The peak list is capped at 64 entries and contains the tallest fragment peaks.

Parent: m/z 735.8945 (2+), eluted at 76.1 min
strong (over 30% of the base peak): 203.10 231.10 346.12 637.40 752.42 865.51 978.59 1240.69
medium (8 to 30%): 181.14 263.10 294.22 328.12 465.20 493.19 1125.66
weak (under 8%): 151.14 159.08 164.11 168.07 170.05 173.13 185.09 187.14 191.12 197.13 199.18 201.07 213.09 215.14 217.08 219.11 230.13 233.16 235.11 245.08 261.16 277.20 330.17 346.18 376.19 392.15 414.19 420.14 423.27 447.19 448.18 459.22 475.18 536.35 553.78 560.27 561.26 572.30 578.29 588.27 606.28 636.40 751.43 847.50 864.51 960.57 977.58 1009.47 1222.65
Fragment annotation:
865.51  y7
346.12  b3
752.42  y6
978.59  y8
1240.69  y10
203.10  a2
231.10  b2
637.40  y5
1125.66  y9
465.20  a4
493.19  b4
294.22  y2
181.14  y1
263.10  internal DF
328.12  b3-H2O
235.11  internal DF-CO
423.27  y3
606.28  b5
245.08  internal ED
536.35  y4
233.16  internal FI-CO
376.19  internal DFI
475.18  b4-H2O
588.27  b5-H2O
392.15  internal EDF
261.16  internal FI
187.14  internal TL-CO
215.14  internal TL
847.50  y7-H2O
213.09  b2-H2O
217.08  internal DT
277.20  y2-NH3
197.13  internal TL-H2O
164.11  y1-NH3
330.17  internal IDT
Leading candidate: TEDFIIDTLELR[Label:13C(6)]
P(correct): 99%
Alternative assignments: none found
Modifications: a heavy SILAC label on R12 | Calculated mass: 1469.7709 Da | Precursor mass error: +2.4 ppm | Explained intensity: 89% | Cleavages seen: 10 of 11 | From protein: Exosome complex component 10 (EXOSC10, Q01780) | Location: 335-346 | Measured neutral mass: 1469.774 Da | Order not fixed by the main ion series: T1-E2

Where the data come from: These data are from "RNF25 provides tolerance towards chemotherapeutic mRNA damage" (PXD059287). Taxonomy: Homo sapiens. Sample details: strain: HAP1; material: cells; dose: 5 µM; time: 4 hours; extract: diGly (ubiquitin remnant) peptide enrichment. Cleaved with trypsin. The instrument was Q Exactive Plus, and the fragmentation method was HCD.